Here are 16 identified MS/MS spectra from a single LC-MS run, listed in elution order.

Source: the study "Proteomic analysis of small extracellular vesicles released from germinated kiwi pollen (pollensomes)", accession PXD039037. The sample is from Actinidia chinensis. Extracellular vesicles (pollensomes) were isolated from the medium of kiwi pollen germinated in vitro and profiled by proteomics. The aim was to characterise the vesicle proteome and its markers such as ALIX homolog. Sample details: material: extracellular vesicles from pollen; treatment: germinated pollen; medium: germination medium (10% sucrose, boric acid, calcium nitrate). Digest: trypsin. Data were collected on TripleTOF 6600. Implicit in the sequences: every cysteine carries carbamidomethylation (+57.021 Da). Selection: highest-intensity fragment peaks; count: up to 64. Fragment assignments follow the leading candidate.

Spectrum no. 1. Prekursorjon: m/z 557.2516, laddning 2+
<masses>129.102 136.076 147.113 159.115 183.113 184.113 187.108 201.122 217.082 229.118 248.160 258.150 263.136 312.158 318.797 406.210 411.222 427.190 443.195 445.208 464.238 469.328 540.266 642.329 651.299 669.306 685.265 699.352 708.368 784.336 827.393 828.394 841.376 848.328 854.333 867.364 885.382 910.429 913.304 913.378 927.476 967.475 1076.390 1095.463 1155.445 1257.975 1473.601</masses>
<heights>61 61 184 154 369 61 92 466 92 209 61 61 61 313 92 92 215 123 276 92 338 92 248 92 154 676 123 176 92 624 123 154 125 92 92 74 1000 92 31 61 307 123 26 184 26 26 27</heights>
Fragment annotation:
ion	m/z
y1 +K	147.113
y2 +T	248.160
y3 +Y	411.222
y4 +E	540.266
y5 +E	669.306
y6 +D	784.336
y7 +T	885.382
y7++	443.195
b2 +EV	229.118
y1-H2O	129.102
y5-H2O	651.299
y7-H2O	867.364
b3-H2O	312.158
b6-H2O	685.265
b7-H2O	848.328
a2	201.122
internal TD	217.082
imm. Y	136.076
Suggested sequence: EVTDEEYTK
Certainty: high
Other possibilities: nothing close
Modifications: none; Protein match: Endoplasmin homolog (CEY00_Acc04542, A0A2R6RMI2); Residues: 359-367; Order not fixed by the main ion series: E1-V2

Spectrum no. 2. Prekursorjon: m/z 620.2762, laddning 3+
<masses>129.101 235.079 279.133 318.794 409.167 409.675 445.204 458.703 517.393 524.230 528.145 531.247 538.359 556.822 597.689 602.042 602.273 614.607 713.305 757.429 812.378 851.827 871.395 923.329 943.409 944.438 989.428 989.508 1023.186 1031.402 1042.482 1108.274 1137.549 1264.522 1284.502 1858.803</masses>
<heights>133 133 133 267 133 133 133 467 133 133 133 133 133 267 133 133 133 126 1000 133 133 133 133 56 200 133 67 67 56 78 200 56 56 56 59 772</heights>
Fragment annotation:
ion	m/z
y7	713.305
y8 +V	812.378
y9 +M	943.409
y10 +V	1042.482
b7++	409.167
b8++ +V	458.703
b9++ +M	524.230
b11++ +VG	602.273
y1-H2O	129.101
b2-NH3	235.079
prec-NH3+++	614.607
prec	1858.803
Suggested sequence: NHNGHQEVMVGYSDSGK
Certainty: fairly high
Other possibilities: nothing close
Modifications: none; Protein match: phosphoenolpyruvate carboxylase (CEY00_Acc28561, A0A2R6PH86); Residues: 711-727; Order not fixed by the main ion series: N1-E7, Y12-K17

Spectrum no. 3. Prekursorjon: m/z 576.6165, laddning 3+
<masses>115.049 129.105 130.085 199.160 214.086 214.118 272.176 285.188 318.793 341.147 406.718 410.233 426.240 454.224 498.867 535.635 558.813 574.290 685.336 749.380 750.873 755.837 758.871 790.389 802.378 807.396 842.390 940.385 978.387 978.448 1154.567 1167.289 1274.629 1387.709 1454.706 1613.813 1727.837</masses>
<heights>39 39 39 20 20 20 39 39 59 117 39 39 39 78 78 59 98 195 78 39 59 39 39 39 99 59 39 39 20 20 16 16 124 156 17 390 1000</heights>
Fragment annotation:
ion	m/z
y5	574.290
y7 +VE	802.378
y11	1274.629
y12 +I	1387.709
y13++ +E	758.871
y14 +P	1613.813
y14++	807.396
b2 +GG	115.049
b4 +PE	341.147
b5 +I	454.224
b11	1154.567
y1-NH3	130.085
prec	1727.837
Suggested sequence: GGPEIDTQKVEPENSK
Certainty: fairly high
Other possibilities: nothing close
Modifications: none; Order not fixed by the main ion series: D6-K9, V10-E11, P12-K16

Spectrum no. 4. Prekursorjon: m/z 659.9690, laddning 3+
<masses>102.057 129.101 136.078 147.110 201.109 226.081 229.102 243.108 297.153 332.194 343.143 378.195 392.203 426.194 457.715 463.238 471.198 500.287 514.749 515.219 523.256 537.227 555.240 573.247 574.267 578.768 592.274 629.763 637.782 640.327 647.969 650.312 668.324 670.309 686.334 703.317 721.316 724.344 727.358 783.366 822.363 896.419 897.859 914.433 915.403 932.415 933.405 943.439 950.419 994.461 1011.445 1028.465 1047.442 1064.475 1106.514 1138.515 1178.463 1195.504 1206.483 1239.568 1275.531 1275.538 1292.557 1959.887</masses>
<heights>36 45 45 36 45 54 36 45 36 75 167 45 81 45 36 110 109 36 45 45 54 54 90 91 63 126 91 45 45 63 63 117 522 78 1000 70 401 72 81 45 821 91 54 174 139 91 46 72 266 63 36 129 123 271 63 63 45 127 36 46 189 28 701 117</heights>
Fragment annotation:
ion	m/z
y1 +K	147.110
y3 +GQ	332.194
y4 +M	463.238
y5 +E	592.274
y6 +E	721.316
y7 +T	822.363
y8 +Q	950.419
y9 +N	1064.475
y10 +M	1195.504
y11 +P	1292.557
y12++ +I	703.317
y15++ +KEE	896.419
b5	573.247
b6 +I	686.334
b7++ +P	392.203
b8 +M	914.433
b8++	457.715
b9 +N	1028.465
b9++	514.749
b10++ +Q	578.768
y1-H2O	129.101
y5-H2O	574.267
y8-H2O	932.415
y8-NH3	933.405
y9-NH3	1047.442
y10-NH3	1178.463
y11-NH3	1275.538
y11-H2O++	637.782
b3-H2O	297.153
b4-H2O	426.194
b5-H2O	555.240
b6-H2O	668.324
b9-NH3	1011.445
b10-H2O	1138.515
b11-H2O	1239.568
a1	102.057
internal NQ	243.108
internal PMN	343.143
internal PMNQ	471.198
Suggested sequence: EGKEEIPMNQTEEMGQK
Certainty: high
Other possibilities: nothing close
Modifications: none; Protein match: Patellin-4 like (CEY00_Acc18832, A0A2R6QBP7); Residues: 149-165; Order not fixed by the main ion series: E1-G2, K3-E5, G15-Q16

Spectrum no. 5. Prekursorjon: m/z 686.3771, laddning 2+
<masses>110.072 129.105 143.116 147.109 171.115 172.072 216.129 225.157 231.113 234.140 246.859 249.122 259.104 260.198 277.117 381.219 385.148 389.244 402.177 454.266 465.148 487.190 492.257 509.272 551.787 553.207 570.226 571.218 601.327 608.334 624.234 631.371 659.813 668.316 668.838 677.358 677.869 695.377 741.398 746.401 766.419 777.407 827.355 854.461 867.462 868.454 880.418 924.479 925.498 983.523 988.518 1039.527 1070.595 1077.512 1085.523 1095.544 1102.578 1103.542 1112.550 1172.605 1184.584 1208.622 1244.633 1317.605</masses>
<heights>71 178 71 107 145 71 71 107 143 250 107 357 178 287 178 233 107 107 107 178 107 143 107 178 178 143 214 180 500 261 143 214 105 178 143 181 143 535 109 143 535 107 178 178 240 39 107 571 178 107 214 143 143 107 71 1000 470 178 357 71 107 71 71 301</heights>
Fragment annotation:
ion	m/z
y2 +LK	260.198
y3 +E	389.244
y5 +IE	631.371
y6 +D	746.401
y8 +NK	988.518
y9 +N	1102.578
y9++	551.787
y10++ +V	601.327
b2 +GL	171.115
b7	741.398
b8 +I	854.461
b9 +E	983.523
b9++	492.257
b10 +E	1112.550
b10-NH3	1095.544
b11-NH3	1208.622
a2	143.116
prec-NH3++	677.869
Suggested sequence: GLVNNKDIEELK
Certainty: high
Other possibilities: nothing close
Modifications: none; Order not fixed by the main ion series: G1-L2, N5-K6, L11-K12

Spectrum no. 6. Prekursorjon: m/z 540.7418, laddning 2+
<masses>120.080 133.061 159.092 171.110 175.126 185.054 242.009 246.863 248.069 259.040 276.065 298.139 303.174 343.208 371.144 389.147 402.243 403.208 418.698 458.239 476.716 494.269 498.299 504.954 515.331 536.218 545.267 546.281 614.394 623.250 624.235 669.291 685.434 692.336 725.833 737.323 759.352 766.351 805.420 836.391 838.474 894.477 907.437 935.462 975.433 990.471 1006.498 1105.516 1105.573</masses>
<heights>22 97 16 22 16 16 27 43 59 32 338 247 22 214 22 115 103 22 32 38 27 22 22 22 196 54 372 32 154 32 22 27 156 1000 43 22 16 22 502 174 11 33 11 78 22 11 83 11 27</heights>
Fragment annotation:
ion	m/z
y3 +PAR	343.208
y4 +D	458.239
y5 +S	545.267
y6 +F	692.336
y7 +L	805.420
b2 +DC	276.065
b3 +L	389.147
b4 +F	536.218
b5 +S	623.250
a2	248.069
imm. F	120.080
Suggested sequence: DCLFSDPAR
Certainty: high
Other possibilities: nothing close
Modifications: only the fixed ones; Order not fixed by the main ion series: D1-C2, P7-R9

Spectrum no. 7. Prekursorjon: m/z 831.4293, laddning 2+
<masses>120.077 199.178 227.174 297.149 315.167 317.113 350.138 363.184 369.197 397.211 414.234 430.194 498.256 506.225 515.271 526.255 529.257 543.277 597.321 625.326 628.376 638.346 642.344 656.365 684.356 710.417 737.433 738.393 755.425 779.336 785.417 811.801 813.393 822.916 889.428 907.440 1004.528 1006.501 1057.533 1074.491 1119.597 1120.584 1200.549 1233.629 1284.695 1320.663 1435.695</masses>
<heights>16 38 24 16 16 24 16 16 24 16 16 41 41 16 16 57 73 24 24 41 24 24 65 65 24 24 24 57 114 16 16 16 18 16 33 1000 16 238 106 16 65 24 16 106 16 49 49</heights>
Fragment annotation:
ion	m/z
y3 +ESK	363.184
y9	907.440
y10 +V	1006.501
y11 +L	1119.597
y12 +N	1233.629
y13 +S	1320.663
y14 +D	1435.695
b2 +LL	227.174
b5 +DSN	543.277
b6 +L	656.365
b7 +V	755.425
y9-H2O	889.428
b5-NH3	526.255
b6-H2O	638.346
b7-H2O	737.433
b7-NH3	738.393
a2	199.178
prec-NH3++	822.916
internal SNL	315.167
internal SNLV	414.234
internal LDSN	430.194
Suggested sequence: LLDSNLVPSATTSESK
Certainty: fairly high
Other possibilities: nothing close
Modifications: none; Protein match: 14-3-3-like protein GF14 kappa (CEY00_Acc11687, A0A2R6R2X2); Residues: 107-122; Order not fixed by the main ion series: P8-S13, E14-K16

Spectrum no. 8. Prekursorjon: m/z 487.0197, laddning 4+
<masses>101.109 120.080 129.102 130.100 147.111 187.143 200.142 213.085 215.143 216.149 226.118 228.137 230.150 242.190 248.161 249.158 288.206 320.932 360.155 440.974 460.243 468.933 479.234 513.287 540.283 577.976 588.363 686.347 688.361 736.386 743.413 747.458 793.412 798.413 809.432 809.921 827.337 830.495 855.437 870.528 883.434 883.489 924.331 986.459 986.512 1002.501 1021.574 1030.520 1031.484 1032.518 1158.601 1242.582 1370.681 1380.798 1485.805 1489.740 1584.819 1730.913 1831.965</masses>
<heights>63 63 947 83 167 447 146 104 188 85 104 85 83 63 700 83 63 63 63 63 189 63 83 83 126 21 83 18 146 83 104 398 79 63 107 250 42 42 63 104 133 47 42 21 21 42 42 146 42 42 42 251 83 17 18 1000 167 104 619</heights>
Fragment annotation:
ion	m/z
y1 +K	147.111
y2 +T	248.161
y4 +PD	460.243
y12	1489.740
y13++ +K	809.432
y14 +I	1730.913
y15 +T	1831.965
b2 +IT	215.143
b12	1485.805
b12++	743.413
y1-H2O	129.102
y2-H2O	230.150
y6-H2O	688.361
a2	187.143
internal PD	213.085
internal PQ	226.118
internal FPD	360.155
imm. F	120.080
Suggested sequence: ITIKPQTDRWVFPDTK
Certainty: fairly high
Other possibilities: nothing close
Modifications: none; Protein match: Adenosylhomocysteinase (CEY00_Acc08798, A0A2R6R8R2); Residues: 369-384; Order not fixed by the main ion series: P5-F12, P13-D14

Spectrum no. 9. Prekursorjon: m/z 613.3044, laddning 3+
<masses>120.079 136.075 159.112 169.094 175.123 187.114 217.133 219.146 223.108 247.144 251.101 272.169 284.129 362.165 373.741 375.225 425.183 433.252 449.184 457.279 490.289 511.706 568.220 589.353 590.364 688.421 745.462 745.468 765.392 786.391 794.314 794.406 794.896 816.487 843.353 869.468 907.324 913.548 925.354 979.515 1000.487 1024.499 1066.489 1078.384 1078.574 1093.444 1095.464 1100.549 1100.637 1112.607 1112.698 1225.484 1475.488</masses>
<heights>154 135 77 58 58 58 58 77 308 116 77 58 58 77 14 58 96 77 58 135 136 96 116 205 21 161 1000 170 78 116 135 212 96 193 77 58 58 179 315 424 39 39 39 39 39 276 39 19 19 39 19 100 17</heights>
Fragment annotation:
ion	m/z
y6	745.462
y7 +A	816.487
y8 +P	913.548
y8++	457.279
y13++	794.406
b2 +SY	251.101
b6	794.314
b7 +M	925.354
b8++ +P	511.706
b9 +A	1093.444
a2	223.108
imm. F	120.079
imm. Y	136.075
Suggested sequence: SYDYHQMPAPFIQIK
Certainty: fairly high
Other possibilities: nothing close
Modifications: none; Order not fixed by the main ion series: S1-Y2, D3-Q6, P10-K15

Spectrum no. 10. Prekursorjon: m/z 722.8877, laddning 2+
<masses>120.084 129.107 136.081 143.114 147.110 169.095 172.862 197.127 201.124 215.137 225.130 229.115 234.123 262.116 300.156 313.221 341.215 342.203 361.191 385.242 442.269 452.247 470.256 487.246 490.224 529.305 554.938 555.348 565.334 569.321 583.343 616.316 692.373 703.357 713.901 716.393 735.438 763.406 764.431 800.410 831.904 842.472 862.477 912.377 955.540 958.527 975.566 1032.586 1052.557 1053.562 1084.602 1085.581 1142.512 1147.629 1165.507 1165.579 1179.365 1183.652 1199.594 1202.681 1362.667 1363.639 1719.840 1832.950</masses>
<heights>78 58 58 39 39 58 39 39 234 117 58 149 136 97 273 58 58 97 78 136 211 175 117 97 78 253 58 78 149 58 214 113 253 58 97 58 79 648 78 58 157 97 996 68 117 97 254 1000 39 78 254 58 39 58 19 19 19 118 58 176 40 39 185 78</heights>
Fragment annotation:
ion	m/z
y1 +K	147.110
y4 +NPE	487.246
y7 +ILE	842.472
y8 +I	955.540
y9 +E	1084.602
y10 +V	1183.652
b2 +NF	262.116
b3 +V	361.191
b4 +E	490.224
b6 +II	716.393
b8 +LE	958.527
a2	234.123
Suggested sequence: NFVEIILENPEK
Certainty: fairly high
Other possibilities: nothing close
Modifications: none; Protein match: L-ascorbate oxidase (CEY00_Acc15057, A0A2R6QTP5); Residues: 430-441; Order not fixed by the main ion series: N1-F2, L7-E8, N9-E11

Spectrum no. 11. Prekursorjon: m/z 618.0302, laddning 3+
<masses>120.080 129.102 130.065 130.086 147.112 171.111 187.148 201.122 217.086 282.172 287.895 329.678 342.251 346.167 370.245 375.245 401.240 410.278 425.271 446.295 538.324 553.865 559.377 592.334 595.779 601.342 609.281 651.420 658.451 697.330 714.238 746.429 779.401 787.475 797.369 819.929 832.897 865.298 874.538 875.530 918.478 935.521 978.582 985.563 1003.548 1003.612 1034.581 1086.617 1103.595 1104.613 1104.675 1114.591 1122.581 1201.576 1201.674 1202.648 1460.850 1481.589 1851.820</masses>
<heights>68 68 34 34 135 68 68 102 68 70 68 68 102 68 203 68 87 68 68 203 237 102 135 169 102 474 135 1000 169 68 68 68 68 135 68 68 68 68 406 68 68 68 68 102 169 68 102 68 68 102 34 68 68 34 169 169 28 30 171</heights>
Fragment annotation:
ion	m/z
y1 +K	147.112
y4 +SLV	446.295
y5 +L	559.377
y6 +V	658.451
y8 +SE	874.538
y9 +E	1003.548
y10 +T	1104.613
y11 +P	1201.674
y11++	601.342
b4	370.245
b6 +PA	538.324
b7 +L	651.420
b9++ +PT	425.271
y1-H2O	129.102
y1-NH3	130.086
y9-H2O	985.563
y10-H2O	1086.617
y11-H2O++	592.334
b3-H2O++	120.080
a4	342.251
internal LS	201.122
Suggested sequence: KGAIPALPTESEVLSLVK
Certainty: high
Other possibilities: nothing close
Modifications: none; Protein match: fructokinase (CEY00_Acc02141, A0A2R6RY29); Residues: 310-327; Order not fixed by the main ion series: K1-I4, P5-A6, S11-E12, S15-V17

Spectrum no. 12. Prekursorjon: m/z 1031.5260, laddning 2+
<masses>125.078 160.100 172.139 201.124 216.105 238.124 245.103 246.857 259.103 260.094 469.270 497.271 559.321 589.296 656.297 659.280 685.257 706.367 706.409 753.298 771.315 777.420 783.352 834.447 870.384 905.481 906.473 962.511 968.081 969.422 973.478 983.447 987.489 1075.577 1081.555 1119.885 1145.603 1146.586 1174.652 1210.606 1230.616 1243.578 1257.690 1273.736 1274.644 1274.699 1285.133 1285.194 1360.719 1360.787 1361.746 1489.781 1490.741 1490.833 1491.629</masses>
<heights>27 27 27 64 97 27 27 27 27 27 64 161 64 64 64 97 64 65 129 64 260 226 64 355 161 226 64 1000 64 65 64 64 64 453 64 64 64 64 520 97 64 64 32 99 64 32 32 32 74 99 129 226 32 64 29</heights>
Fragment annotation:
ion	m/z
y5	559.321
y7 +AF	777.420
y8 +G	834.447
y9 +A	905.481
y10 +G	962.511
y11 +L	1075.577
y12 +V	1174.652
y13 +V	1273.736
y15 +ES	1489.781
b6-NH3	685.257
b7-H2O	771.315
b8-H2O	870.384
b12-H2O	1210.606
Suggested sequence: NTIEDESVVLGAGAFEIAAR
Certainty: fairly high
Other possibilities: nothing close
Modifications: none; Order not fixed by the main ion series: N1-D5, E6-S7, A14-F15, E16-R20

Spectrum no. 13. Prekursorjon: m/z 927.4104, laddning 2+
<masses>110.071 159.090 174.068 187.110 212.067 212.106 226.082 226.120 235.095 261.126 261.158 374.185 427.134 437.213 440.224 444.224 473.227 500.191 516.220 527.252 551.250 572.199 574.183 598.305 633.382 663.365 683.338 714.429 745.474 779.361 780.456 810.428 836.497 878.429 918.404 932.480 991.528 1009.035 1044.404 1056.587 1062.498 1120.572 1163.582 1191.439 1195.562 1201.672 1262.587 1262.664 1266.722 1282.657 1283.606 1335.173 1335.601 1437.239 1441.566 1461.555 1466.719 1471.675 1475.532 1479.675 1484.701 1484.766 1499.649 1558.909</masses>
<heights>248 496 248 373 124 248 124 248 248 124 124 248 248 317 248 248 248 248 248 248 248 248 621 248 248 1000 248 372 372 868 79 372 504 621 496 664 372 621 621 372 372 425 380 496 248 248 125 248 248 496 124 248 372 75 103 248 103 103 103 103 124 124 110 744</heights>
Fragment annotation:
ion	m/z
y5	663.365
y6 +F	810.428
y8 +HD	1062.498
y9 +T	1163.582
b9	1044.404
b10 +F	1191.439
b5-H2O	574.183
prec-H2O++	918.404
imm. H	110.071
Suggested sequence: [+42.0106]-MDSSEVTHDFPPFFR
Certainty: fairly high
Other possibilities: nothing close
Modifications: acetylation on the N-terminus; Protein match: 2-hydroxyisoflavanone dehydratase (CEY00_Acc07381, A0A2R6RBZ6); Residues: 1-15; Order not fixed by the main ion series: M1-V6, H8-D9, P11-R15

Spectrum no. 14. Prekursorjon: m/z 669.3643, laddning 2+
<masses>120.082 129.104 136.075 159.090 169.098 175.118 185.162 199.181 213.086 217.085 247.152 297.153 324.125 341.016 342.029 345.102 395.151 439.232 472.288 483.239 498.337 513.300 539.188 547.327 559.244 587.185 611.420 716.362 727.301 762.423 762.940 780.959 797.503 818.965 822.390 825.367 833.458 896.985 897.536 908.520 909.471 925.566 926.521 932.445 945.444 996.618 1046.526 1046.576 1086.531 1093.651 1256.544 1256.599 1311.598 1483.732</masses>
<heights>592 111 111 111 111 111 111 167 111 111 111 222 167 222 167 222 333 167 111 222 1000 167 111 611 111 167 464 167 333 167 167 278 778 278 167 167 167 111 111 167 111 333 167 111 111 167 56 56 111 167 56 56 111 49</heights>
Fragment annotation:
ion	m/z
y1 +R	175.118
y4 +PLL	498.337
y5 +I	611.420
y6 +W	797.503
y7 +Q	925.566
y9 +PA	1093.651
y9++	547.327
b6	727.301
y7-NH3	908.520
b4-H2O	395.151
a2	217.085
internal PA	169.098
internal DP	213.086
internal PAQ	297.153
imm. W	159.090
Suggested sequence: EDPAQWIPLLR
Certainty: high
Other possibilities: nothing close
Modifications: none; Protein match: 26S proteasome non-ATPase regulatory subunit 12 A like (CEY00_Acc10598, A0A2R6R6A2); Residues: 247-257; Order not fixed by the main ion series: E1-D2, P3-A4, P8-L10

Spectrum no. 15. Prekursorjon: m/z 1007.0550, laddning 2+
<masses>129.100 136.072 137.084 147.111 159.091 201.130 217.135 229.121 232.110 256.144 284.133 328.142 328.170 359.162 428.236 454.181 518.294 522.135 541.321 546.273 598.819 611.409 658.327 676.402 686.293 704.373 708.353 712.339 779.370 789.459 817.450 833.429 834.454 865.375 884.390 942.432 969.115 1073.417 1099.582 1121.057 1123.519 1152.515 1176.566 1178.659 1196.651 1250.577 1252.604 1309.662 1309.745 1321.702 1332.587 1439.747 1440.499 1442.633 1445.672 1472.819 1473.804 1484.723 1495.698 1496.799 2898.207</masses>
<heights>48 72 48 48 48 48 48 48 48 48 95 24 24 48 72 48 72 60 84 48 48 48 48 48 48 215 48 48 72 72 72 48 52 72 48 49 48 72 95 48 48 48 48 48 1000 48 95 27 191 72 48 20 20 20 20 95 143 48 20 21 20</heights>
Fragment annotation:
ion	m/z
y1 +K	147.111
y11	1099.582
y12 +P	1196.651
y12++	598.819
y13 +L	1309.745
y14 +Y	1472.819
b4	428.236
b5 +L	541.321
b6 +Y	704.373
b7 +L	817.450
y1-H2O	129.100
y12-H2O	1178.659
a7	789.459
imm. W	159.091
Suggested sequence: WGIALYLPPAEEAAISALK
Certainty: fairly high
Other possibilities: nothing close
Modifications: none; Protein match: Elongation factor 1-gamma like (CEY00_Acc24269, A0A2R6Q232); Residues: 114-132; Order not fixed by the main ion series: W1-A4, P9-L18

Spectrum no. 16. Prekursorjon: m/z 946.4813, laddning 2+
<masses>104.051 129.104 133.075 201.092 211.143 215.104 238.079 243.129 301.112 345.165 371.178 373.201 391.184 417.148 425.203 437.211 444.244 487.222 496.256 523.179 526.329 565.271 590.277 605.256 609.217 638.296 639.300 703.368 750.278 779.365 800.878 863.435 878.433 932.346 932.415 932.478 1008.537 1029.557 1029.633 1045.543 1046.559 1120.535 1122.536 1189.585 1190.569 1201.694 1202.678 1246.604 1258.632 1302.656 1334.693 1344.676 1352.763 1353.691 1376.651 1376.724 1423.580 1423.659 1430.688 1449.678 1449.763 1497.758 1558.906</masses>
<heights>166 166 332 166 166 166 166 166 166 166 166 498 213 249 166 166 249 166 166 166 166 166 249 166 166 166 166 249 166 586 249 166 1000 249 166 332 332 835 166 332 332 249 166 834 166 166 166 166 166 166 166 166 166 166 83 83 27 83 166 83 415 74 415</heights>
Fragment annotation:
ion	m/z
y3 +PEK	373.201
y4 +A	444.244
y9	1029.557
y10 +C	1189.585
y11 +L	1302.656
y12 +F	1449.763
b2 +EL	243.129
b5 +AEF	590.277
b6 +L	703.368
b4-H2O	425.203
b12-H2O	1430.688
Suggested sequence: ELAEFLCPLLDFAPEK
Certainty: fairly high
Other possibilities: nothing close
Modifications: only the fixed ones; Protein match: non-specific serine/threonine protein kinase (CEY00_Acc01111, A0A2R6S2V2); Residues: 386-401; Order not fixed by the main ion series: E1-L2, A3-E4, P8-F12, P14-K16